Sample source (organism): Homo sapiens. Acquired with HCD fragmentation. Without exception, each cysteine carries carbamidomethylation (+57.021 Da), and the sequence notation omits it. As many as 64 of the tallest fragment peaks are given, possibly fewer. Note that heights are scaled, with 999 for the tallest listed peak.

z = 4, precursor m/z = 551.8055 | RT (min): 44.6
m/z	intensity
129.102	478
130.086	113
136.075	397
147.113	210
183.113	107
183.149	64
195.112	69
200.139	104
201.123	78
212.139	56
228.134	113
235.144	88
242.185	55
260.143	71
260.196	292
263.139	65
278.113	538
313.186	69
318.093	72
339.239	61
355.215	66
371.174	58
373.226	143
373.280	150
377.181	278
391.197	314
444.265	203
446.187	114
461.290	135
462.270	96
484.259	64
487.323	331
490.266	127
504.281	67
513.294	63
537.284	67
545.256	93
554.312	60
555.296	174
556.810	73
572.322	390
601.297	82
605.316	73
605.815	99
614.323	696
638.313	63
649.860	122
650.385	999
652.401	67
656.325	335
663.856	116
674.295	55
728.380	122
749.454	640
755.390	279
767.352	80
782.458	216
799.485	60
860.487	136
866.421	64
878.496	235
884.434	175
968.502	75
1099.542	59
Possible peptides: {"KMLAQPLKDSDVEVYNIIK": "99%"}
Modifications: none
Chemical formula: C99H166N24O30S
Theoretical neutral mass: 2203.1922 Da
Precursor mass error: +0.3 ppm
Protein: Serine hydroxymethyltransferase, cytosolic (SHMT1, P34896)
Protein positions: 20-38
Observed mass: 2203.193 Da
Assigned peaks:
y1-H2O 129.102
y1-NH3 130.086
Imm-Y 136.075
y1 147.113
int. NI-CO 200.139
int. NI 228.134
int. VY-CO 235.144
y2-H2O 242.185
b2 260.143
y2 260.196
int. VY 263.139
int. YN 278.113
int. LAQ 313.186
int. DSD 318.093
int. PLK 339.239
b3-H2O 355.215
b3 373.226
y3 373.280
int. VYN 377.181
int. YNI 391.197
b4 444.265
int. KDSD 446.187
y4 487.323
int. VYNI 490.266
int. YNII 504.281
b9^2 513.294
b5-H2O 554.312
b5-NH3 555.296
b10^2 556.810
b5 572.322
b11-H2O^2 605.316
b11-NH3^2 605.815
b11^2 614.323
y5 650.385
int. PLKDSD 656.325
b12^2 663.856
b13^2 728.380
y6 749.454
b7 782.458
y7-H2O 860.487
y7 878.496